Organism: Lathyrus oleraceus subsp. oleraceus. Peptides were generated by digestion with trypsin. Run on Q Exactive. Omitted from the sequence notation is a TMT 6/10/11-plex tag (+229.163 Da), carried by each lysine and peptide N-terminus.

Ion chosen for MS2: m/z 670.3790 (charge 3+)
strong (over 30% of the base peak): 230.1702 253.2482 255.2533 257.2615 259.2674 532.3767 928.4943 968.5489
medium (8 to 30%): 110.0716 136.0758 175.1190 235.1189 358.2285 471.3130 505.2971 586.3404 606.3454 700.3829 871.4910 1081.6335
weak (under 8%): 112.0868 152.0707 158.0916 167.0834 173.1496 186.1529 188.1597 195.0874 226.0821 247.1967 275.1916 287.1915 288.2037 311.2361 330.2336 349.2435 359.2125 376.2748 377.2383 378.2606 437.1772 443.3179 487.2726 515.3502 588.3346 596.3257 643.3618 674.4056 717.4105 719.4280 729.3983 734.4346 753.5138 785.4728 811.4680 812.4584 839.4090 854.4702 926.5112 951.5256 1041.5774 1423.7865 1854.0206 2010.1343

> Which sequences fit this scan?
GALDGGLDIPHSDKR, probability 99%

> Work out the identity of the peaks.
175.1190,y1
532.3767,y2
734.4346,y4
871.4910,y5
968.5489,y6
1081.6335,y7
1423.7865,y11
287.1915,b1
358.2285,b2
471.3130,b3
586.3404,b4
643.3618,b5
700.3829,b6
928.4943,b8
1041.5774,b9
158.0916,y1-17
515.3502,y2-17
717.4105,y4-17
359.2125,y4-17^2
854.4702,y5-17
951.5256,y6-17
330.2336,a2
443.3179,a3
235.1189,PH internal
437.1772,PHSD internal
110.0716,Imm-H
112.0868,Imm-R-17
230.1702,whole tag